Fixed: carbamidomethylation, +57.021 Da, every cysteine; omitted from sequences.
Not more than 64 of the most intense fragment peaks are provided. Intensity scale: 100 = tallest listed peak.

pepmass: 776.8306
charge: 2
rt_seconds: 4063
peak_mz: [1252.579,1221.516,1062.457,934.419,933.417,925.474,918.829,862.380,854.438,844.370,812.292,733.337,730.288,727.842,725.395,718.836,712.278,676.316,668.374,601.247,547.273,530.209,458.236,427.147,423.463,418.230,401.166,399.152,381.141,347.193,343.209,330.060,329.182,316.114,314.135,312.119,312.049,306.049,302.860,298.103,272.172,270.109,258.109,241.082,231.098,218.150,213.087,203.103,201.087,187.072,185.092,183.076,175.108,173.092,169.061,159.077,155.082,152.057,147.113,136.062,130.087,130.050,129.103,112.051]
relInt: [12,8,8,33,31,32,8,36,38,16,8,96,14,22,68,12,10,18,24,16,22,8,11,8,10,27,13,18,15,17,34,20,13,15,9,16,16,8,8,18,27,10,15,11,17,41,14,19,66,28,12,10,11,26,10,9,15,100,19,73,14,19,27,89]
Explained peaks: 272.172 = y2 +PR, 343.209 = y3 +A, 458.236 = y4 +D, 668.374 = y6 +PL, 725.395 = y7 +G, 854.438 = y8 +E, 925.474 = y9 +A, 1221.516 = y11 +S[+79.9663]E, 203.103 = b2 +TT, 1252.579 = y12-98, 185.092 = b2-18, 314.135 = b3-18, 401.166 = b4-98, 530.209 = b5-98, 601.247 = b6-98, 730.288 = b7-98, 175.108 = a2, 727.842 = parent-98^2, 258.109 = internal AEG
Potential peptides:
#1 TTES[+79.9663]EAEGPLDAPR | 99%
PTMs: phosphorylation on S4 | Chemical formula: C60H98N17O29P | Calculated monoisotopic mass: 1551.6454 Da | Error: +0.8 ppm | Source protein: F-box only protein 41 (FBXO41, Q8TF61) | Residues: 493-506 | Protein's organism: Homo sapiens | Precursor neutral mass: 1551.647 Da | Residues the ladder does not order: S4-E5, P9-L10, P13-R14

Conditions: Origin (species): Homo sapiens. The sample: material: brain tissue, entorhinal cortex; clinical group: Alzheimer's disease (Braak stage III-IV); extract: Fe(III)-IMAC phosphopeptide enrichment. Peptides were produced with trypsin as the protease. Instrument: Q Exactive HF (fragmentation by HCD).